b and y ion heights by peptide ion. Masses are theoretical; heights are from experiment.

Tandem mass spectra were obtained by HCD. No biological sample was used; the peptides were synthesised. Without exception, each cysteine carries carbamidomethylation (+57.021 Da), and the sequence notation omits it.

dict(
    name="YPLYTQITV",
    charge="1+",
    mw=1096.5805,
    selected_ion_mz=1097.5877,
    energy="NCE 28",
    peakList=[(219.134,3,"y2"),(261.123,22,"b2"),(332.218,5,"y3"),(374.207,71,"b3"),(460.277,7,"y4"),(537.271,43,"b4"),(561.324,6,"y5"),(638.318,29,"b5"),(724.388,6,"y6"),(766.377,100,"b6"),(879.461,94,"b7"),(934.524,11,"y8"),(980.509,23,"b8")]
)

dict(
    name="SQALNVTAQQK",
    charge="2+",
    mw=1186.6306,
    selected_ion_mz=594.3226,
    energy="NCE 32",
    peakList=[(147.113,5,"y1"),(216.098,100,"b2"),(275.171,10,"y2"),(287.135,78,"b3"),(394.717,1,"y7(2+)"),(400.219,7,"b4"),(403.230,11,"y3"),(451.259,1,"y8(2+)"),(474.267,22,"y4"),(486.777,1,"y9(2+)"),(514.262,5,"b5"),(550.807,1,"y10(2+)"),(575.315,51,"y5"),(613.330,4,"b6"),(674.383,24,"y6"),(714.378,1,"b7"),(785.415,1,"b8"),(788.426,56,"y7"),(901.510,32,"y8"),(913.474,1,"b9"),(972.547,55,"y9"),(1041.532,1,"b10")]
)

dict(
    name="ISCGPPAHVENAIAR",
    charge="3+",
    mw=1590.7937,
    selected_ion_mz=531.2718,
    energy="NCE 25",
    peakList=[(175.119,1,"y1"),(180.124,1,"y3(2+)"),(201.123,21,"b2"),(246.156,1,"y2"),(359.240,1,"y3"),(361.154,2,"b3"),(386.719,1,"y7(2+)"),(410.692,2,"b8(2+)"),(418.175,3,"b4"),(430.277,1,"y4"),(455.249,2,"y8(2+)"),(460.226,2,"b9(2+)"),(490.767,1,"y9(2+)"),(515.228,1,"b5"),(524.748,1,"b10(2+)"),(539.294,5,"y10(2+)"),(544.320,2,"y5"),(587.820,50,"y11(2+)"),(616.331,85,"y12(2+)"),(673.363,5,"y6"),(673.830,1,"b13(2+)"),(683.318,1,"b7"),(696.346,93,"y13(2+)"),(739.862,100,"y14(2+)"),(772.431,4,"y7"),(820.377,1,"b8"),(909.490,2,"y8"),(980.527,1,"y9"),(1077.580,2,"y10"),(1174.633,1,"y11"),(1231.654,1,"y12")]
)

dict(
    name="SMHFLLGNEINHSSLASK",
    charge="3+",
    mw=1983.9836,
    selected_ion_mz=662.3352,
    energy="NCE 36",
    peakList=[(147.113,33,"y1"),(219.080,3,"b2"),(234.145,47,"y2"),(252.107,11,"b4(2+)"),(305.182,20,"y3"),(356.139,100,"b3"),(365.191,11,"b6(2+)"),(365.198,11,"y7(2+)"),(418.266,6,"y4"),(422.220,6,"y8(2+)"),(478.762,4,"y9(2+)"),(503.207,44,"b4"),(505.298,18,"y5"),(515.245,2,"b9(2+)"),(543.283,3,"y10(2+)"),(592.330,34,"y6"),(600.304,5,"y11(2+)"),(616.291,36,"b5"),(628.808,13,"b11(2+)"),(628.815,13,"y12(2+)"),(685.357,16,"y13(2+)"),(697.338,5,"b12(2+)"),(729.375,43,"b6"),(729.389,43,"y7"),(741.899,6,"y14(2+)"),(784.370,2,"b14(2+)"),(786.397,8,"b7"),(815.433,4,"y15(2+)"),(843.432,36,"y8"),(900.440,10,"b8"),(956.516,12,"y9"),(1029.482,16,"b9"),(1085.559,6,"y10"),(1256.609,19,"b11"),(1256.623,19,"y12"),(1369.707,7,"y13")]
)

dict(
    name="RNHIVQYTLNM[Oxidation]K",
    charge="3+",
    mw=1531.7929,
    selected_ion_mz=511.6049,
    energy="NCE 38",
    peakList=[(147.113,7,"y1"),(204.609,12,"b3(2+)"),(261.151,18,"b4(2+)"),(271.151,6,"b2"),(294.148,9,"y2"),(310.685,6,"b5(2+)"),(374.714,9,"b6(2+)"),(408.210,100,"b3"),(456.246,1,"b7(2+)"),(521.294,28,"b4"),(620.363,17,"b5"),(622.323,6,"y5"),(748.421,9,"b6"),(785.386,5,"y6"),(913.445,1,"y7")]
)

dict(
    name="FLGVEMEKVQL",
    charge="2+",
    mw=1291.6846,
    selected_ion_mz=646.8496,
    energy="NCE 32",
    peakList=[(132.102,24,"y1"),(260.160,15,"y2"),(261.160,100,"b2"),(318.181,96,"b3"),(359.229,5,"y3"),(417.250,10,"b4"),(487.324,26,"y4"),(546.292,4,"b5"),(616.366,18,"y5"),(747.407,32,"y6"),(806.375,5,"b7"),(876.450,57,"y7"),(1032.539,73,"y9"),(1033.539,39,"b9"),(1145.623,5,"y10")]
)

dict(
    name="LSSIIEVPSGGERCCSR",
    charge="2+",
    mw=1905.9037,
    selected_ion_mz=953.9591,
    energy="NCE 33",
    peakList=[(175.119,27,"y1"),(201.123,7,"b2"),(288.155,9,"b3"),(401.239,32,"b4"),(582.212,6,"y4"),(583.245,41,"y10(2+)"),(632.780,100,"y11(2+)"),(643.366,9,"b6"),(738.313,22,"y5"),(753.843,6,"y13(2+)"),(1165.484,30,"y10")]
)

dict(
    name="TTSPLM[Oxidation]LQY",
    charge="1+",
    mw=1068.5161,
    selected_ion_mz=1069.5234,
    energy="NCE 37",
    peakList=[(182.081,36,"y1"),(203.103,33,"b2"),(290.135,21,"b3"),(310.140,100,"y2"),(387.187,74,"b4"),(423.224,24,"y3"),(500.271,78,"b5"),(647.307,19,"b6"),(780.396,21,"y6")]
)

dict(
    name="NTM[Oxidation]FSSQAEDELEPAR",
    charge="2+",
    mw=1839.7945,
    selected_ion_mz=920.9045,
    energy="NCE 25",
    peakList=[(175.119,6,"y1"),(216.098,9,"b2"),(246.156,2,"y2"),(343.209,100,"y3"),(363.133,33,"b3"),(472.251,32,"y4"),(510.202,18,"b4"),(585.336,10,"y5"),(597.234,13,"b5"),(684.266,2,"b6"),(714.378,10,"y6"),(739.842,2,"y13(2+)"),(812.324,8,"b7"),(813.359,17,"y14(2+)"),(829.405,19,"y7"),(863.883,8,"y15(2+)"),(883.361,8,"b8"),(958.448,28,"y8"),(1012.404,4,"b9"),(1029.485,45,"y9"),(1127.431,4,"b10"),(1157.543,19,"y10"),(1244.575,40,"y11"),(1256.474,5,"b11"),(1331.607,49,"y12"),(1369.558,7,"b12"),(1478.676,38,"y13"),(1498.600,13,"b13"),(1625.711,6,"y14"),(1666.690,1,"b15")]
)